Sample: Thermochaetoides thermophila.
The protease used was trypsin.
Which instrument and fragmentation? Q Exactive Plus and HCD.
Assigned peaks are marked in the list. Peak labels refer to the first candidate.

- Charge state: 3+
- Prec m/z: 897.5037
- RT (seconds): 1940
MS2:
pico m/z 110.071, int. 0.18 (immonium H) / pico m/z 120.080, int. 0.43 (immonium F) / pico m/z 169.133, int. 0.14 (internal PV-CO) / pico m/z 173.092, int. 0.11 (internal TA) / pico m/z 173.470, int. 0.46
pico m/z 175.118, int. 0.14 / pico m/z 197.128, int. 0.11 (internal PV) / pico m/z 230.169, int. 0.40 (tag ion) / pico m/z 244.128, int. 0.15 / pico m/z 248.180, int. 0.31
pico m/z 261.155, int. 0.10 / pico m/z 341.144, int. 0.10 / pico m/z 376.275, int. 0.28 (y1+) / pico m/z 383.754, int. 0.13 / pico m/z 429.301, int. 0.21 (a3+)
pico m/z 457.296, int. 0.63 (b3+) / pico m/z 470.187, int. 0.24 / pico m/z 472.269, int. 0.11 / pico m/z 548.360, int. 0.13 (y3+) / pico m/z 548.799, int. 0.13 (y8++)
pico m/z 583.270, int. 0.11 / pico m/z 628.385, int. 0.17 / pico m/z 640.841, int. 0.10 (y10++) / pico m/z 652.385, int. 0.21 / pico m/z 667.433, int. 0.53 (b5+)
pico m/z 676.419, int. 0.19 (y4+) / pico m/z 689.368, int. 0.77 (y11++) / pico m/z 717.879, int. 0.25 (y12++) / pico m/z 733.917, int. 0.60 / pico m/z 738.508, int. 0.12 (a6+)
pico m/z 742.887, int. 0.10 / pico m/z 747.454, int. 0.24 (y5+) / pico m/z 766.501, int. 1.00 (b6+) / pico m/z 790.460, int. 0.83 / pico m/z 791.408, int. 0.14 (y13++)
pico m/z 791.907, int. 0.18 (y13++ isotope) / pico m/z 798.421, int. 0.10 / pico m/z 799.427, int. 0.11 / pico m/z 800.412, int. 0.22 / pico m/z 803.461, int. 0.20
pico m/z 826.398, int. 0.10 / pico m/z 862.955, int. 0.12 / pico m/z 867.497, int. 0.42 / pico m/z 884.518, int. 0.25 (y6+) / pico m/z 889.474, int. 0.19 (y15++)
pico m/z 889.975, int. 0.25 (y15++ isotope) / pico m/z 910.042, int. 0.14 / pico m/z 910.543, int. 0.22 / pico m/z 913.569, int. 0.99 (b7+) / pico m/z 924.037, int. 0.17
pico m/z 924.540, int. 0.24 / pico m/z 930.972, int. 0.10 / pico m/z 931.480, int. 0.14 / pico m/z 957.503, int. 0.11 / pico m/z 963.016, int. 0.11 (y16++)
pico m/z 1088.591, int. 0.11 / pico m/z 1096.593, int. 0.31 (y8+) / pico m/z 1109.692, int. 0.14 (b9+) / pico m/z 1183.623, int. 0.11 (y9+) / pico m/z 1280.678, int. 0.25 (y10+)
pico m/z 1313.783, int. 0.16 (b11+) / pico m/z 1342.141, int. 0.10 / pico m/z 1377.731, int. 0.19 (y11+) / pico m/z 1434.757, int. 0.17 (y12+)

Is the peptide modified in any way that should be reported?
Yes. The peptide carries the following: a TMT 6/10/11-plex tag on the N-terminus and a TMT 6/10/11-plex tag on K22.

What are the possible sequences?
[TMT6plex]-GGIPLVFPVFGPPSPDHAQTAK[TMT6plex]
Probability correct: 0.99
Competing matches: none

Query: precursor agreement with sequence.
The computed m/z is 897.5072; the error is therefore -3.9 ppm.

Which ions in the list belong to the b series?
b3, b5, b6, b7, b9 and b11.